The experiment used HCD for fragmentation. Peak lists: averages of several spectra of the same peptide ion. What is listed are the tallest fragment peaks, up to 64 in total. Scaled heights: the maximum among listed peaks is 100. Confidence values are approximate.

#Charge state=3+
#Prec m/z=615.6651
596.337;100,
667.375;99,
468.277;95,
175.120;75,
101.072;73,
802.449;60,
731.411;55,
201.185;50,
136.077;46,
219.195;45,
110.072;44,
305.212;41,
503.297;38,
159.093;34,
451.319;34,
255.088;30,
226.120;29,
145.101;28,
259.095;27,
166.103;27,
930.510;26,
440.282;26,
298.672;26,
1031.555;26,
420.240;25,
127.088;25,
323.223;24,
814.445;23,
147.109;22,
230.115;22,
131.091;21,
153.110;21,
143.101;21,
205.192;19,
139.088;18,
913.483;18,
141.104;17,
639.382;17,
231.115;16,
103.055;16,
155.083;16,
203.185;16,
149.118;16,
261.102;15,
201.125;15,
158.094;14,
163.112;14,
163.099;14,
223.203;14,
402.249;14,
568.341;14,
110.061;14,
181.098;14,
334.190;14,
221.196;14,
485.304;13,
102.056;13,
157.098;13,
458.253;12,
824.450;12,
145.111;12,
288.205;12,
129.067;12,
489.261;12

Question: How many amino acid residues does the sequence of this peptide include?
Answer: Residue count: 13.

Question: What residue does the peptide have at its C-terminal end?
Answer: Arginine [R].

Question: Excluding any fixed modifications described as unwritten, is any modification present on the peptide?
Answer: Yes. To be listed: an iTRAQ 8-plex tag on the N-terminus.

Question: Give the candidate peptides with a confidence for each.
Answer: (+304.21)-YQAFTQADLTNLR
Posterior probability: 99%
Lower-ranked matches: none close

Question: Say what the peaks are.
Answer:
ion	m/z
y1	175.120
y2	288.205
y3	402.249
y4	503.297
y6	731.411
y7	802.449
y8	930.510
y9	1031.555
b1	468.277
b2	596.337
b3	667.375
b4	814.445
y1-NH3	158.094
y8-NH3	913.483
a1	440.282
a2	568.341
a3	639.382
internal-TQ	230.115
immonium Q	101.072
immonium Y	136.077
tag ion	305.212

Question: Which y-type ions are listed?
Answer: y1, y2, y3, y4, y6, y7, y8 and y9.

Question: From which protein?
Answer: ADP-L-glycero-D-manno-heptose-6-epimerase (hldD, P67910), residues 272 to 284.

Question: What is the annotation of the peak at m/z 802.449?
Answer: That peak, m/z 802.449, is y7: the last 7 residues (ADLTNLR), charge 1+.